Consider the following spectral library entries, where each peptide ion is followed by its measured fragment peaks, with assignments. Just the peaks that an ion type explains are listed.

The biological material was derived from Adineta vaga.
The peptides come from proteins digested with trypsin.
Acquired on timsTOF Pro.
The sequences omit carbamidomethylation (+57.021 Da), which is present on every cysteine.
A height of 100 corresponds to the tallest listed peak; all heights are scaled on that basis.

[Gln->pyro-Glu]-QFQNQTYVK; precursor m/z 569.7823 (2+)
> 265.12 8 internal TY,
> 387.17 13 b3,
> 409.25 9 y3,
> 501.21 16 b4,
> 510.30 22 y4,
> 561.27 7 precursor-17^2,
> 601.27 29 a5,
> 629.27 61 b5,
> 638.35 13 y5,
> 702.32 9 a6,
> 712.30 54 b6-18,
> 730.32 100 b6,
> 752.40 39 y6,
> 865.38 31 a7,
> 876.35 10 b7-17,
> 893.38 70 b7,
> 992.45 38 b8
Probability correct: 0.99

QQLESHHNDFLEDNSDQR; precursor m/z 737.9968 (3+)
> 240.10 3 b2-17,
> 286.15 2 y2-17,
> 303.18 11 y2,
> 430.70 2 b7^2,
> 478.72 4 b8-18^2,
> 481.24 2 b4-18,
> 487.73 2 b8^2,
> 505.24 2 y4,
> 536.23 6 b9-18^2,
> 536.73 16 b9-17^2,
> 545.24 4 b9^2,
> 609.76 10 b10-18^2,
> 610.27 17 b10-17^2,
> 618.78 4 b10^2,
> 619.28 21 y5,
> 666.80 5 b11-17^2,
> 675.31 5 b11^2,
> 705.34 5 b6-18,
> 706.32 4 b6-17,
> 731.32 9 b12-17^2,
> 731.99 57 precursor-18^3,
> 732.32 100 precursor-17^3,
> 734.30 15 y6,
> 739.83 4 b12^2,
> 745.32 3 y12^2,
> 745.82 5 y12^2 isotope,
> 788.84 4 b13-17^2,
> 813.85 3 y13^2,
> 814.35 3 y13^2 isotope,
> 857.37 4 y14^2,
> 857.87 8 y14^2 isotope,
> 860.40 3 b7,
> 863.35 30 y7,
> 921.89 4 y15^2,
> 946.39 3 b16-18^2,
> 946.89 4 b16-17^2,
> 947.40 7 b16-17^2 isotope,
> 955.41 4 b16^2,
> 969.91 3 y16-17^2,
> 976.44 15 y8,
> 978.43 16 y16^2,
> 1123.50 7 y9,
> 1238.54 4 y10
Probability correct: 0.99

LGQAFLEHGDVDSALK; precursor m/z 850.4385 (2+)
> 260.20 9 y2,
> 299.17 16 b3,
> 370.21 41 b4,
> 418.27 45 y4,
> 489.28 42 a5,
> 499.27 11 b5-18,
> 517.28 29 b5,
> 592.31 13 y11^2,
> 630.36 22 b6,
> 632.36 29 y6,
> 665.84 36 y12^2,
> 685.33 8 b13^2,
> 701.35 27 y13^2,
> 711.83 16 b14-18^2,
> 720.84 20 b14^2,
> 759.40 25 b7,
> 765.38 14 y14^2,
> 765.88 22 y14^2 isotope,
> 793.89 44 y15^2,
> 804.41 74 y8,
> 841.43 25 precursor-18^2,
> 841.93 32 precursor-17^2,
> 868.47 18 a8,
> 896.46 30 b8,
> 897.46 31 b8 isotope,
> 941.47 100 y9,
> 1052.50 11 y10-18,
> 1068.51 12 b10,
> 1070.51 56 y10,
> 1183.60 45 y11,
> 1330.69 8 y12
Probability correct: 0.99

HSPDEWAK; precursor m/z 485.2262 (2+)
> 218.15 5 y2,
> 225.10 17 b2,
> 300.12 6 internal SPD,
> 342.13 34 internal PDE,
> 404.23 20 y3,
> 419.17 4 b4-18,
> 429.16 12 internal SPDE,
> 431.16 6 internal DEW,
> 437.18 12 b4,
> 476.22 14 precursor-18^2,
> 515.26 12 y4-18,
> 528.21 15 internal PDEW,
> 533.27 16 y4,
> 538.23 8 a5,
> 548.21 16 b5-18,
> 566.22 44 b5,
> 599.25 33 internal PDEWA,
> 648.30 15 y5,
> 724.31 27 a6,
> 734.29 24 b6-18,
> 745.35 100 y6,
> 752.30 21 b6,
> 805.33 11 b7-18,
> 814.38 5 y7-18,
> 823.34 6 b7,
> 832.38 57 y7
Probability correct: 0.99